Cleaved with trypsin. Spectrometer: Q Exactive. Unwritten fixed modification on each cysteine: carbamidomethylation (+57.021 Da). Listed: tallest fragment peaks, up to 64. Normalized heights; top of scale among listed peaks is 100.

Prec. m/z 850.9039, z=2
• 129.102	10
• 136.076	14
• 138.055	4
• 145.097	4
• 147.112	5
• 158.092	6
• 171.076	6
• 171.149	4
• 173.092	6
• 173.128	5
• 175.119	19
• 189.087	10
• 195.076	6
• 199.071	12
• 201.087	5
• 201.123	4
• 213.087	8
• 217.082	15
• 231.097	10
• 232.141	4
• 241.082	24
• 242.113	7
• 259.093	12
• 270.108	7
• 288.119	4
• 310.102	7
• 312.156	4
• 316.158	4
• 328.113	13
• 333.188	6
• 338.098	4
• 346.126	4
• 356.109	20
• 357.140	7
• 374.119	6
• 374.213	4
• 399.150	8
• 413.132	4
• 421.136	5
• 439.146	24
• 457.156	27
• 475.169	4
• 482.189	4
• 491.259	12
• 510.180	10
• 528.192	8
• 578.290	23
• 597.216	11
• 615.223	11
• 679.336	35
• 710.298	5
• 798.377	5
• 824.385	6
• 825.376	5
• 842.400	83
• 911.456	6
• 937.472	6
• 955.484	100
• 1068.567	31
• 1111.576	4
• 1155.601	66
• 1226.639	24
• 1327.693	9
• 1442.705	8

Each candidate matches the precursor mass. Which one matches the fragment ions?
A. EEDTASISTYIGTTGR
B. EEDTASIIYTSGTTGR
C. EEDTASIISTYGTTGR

B - EEDTASIIYTSGTTGR. In terms of matched b and y ions, the counts are 13 for A, 16 for B and 14 for C.

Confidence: 99%
Ion assignments:
955.484 → y9
842.400 → y8
1155.601 → y11
679.336 → y7
1068.567 → y10
457.156 → b4-H2O
241.082 → b2-H2O
1226.639 → y12
578.290 → y6
356.109 → b3-H2O
175.119 → y1
217.082 → internal DT
136.076 → imm Y
199.071 → internal DT-H2O
491.259 → y5
259.093 → b2
615.223 → b6-H2O
189.087 → internal TS
231.097 → a2
1327.693 → y13
1442.705 → y14
528.192 → b5-H2O
270.108 → internal DTA-H2O
937.472 → y9-H2O
824.385 → y8-H2O
374.119 → b3
173.092 → internal TA
333.188 → y3
171.076 → internal TS-H2O
158.092 → y1-NH3
825.376 → y8-NH3
173.128 → internal SI-CO
201.123 → internal SI
475.169 → b4
346.126 → a3
232.141 → y2
288.119 → internal DTA
145.097 → internal TA-CO